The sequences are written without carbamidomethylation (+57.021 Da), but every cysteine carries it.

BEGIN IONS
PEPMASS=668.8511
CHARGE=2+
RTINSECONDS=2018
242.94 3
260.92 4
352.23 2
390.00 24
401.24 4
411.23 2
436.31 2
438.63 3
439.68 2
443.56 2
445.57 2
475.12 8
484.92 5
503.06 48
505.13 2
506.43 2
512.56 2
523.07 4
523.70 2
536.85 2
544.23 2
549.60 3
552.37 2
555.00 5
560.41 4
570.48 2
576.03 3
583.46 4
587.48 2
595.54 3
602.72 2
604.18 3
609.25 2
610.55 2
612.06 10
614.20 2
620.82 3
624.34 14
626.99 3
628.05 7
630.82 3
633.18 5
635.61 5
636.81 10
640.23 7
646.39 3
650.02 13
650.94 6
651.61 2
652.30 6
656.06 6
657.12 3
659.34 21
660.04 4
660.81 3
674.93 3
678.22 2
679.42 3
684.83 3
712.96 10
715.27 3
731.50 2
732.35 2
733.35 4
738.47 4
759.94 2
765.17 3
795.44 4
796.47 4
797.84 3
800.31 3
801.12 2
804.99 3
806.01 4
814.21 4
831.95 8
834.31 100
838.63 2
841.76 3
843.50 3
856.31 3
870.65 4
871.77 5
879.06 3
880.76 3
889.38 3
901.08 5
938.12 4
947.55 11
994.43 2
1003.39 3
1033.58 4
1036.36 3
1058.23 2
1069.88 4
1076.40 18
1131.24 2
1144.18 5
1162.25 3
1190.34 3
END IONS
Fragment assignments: y4 = 523.07 | y5 = 624.34 | y7 = 834.31 | y8 = 947.55 | y9 = 1076.40 | y10^2+ = 612.06 | b2 = 260.92 | b3 = 390.00 | b4 = 503.06 | b6 = 712.96 | b7 = 814.21 | y4-H2O = 505.13 | b2-H2O = 242.94 | a4 = 475.12
Top hit: IM[+15.9949]ELPITSNFR, 99%
Modified residues: oxidation on M2
Theoretical neutral mass: 1335.6857 Da
Precursor mass error: +1.5 ppm
Share of listed intensity explained: 45%
Bond coverage: 6 of 10
Taxon: Trichococcus patagoniensis
Observed mass: 1335.688 Da

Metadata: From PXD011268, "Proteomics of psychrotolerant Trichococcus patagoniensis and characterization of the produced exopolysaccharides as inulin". Organism of origin: Trichococcus patagoniensis. Recorded for this sample: strain: DSM 18806T; material: cells; treatment: growth at 30 °C; extract: French press lysate, in-gel tryptic digest; fraction: gel slice a. Enzymatic digestion was performed using trypsin. How were the spectra acquired? On LTQ Orbitrap, using CID. Low-resolution MS/MS; allow 0.5 m/z on fragment masses.